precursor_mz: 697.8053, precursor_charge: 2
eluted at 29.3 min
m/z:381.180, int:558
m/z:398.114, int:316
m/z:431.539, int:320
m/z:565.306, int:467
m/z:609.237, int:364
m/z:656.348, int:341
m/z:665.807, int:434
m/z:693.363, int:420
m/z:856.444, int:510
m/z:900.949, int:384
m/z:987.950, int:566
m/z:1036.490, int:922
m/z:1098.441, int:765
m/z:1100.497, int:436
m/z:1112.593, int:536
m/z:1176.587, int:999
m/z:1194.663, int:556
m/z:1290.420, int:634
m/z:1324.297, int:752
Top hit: FM[Oxidation]DEYQAIM[Oxidation]SK (90%)
Chemical formula: C60H91N13O21S2
Error: +4.8 ppm
Cleavages seen: 4 of 10
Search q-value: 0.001
Identified fragments: 381.180 = y3, 565.306 = y5, 665.807 = precursor-CH4SO^2+, 693.363 = y6, 1036.490 = y9-CH4SO, 1100.497 = y9

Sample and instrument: Species of origin: Arabidopsis thaliana. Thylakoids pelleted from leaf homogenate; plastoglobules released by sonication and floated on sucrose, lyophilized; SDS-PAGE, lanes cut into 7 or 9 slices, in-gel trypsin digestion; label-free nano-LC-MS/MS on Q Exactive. Conditions of this sample: strain: Col-0; time: 2.5 weeks growth; medium: soil, 16 hour photoperiod. Proteins were subjected to digestion with trypsin. Instrument of acquisition: Q Exactive.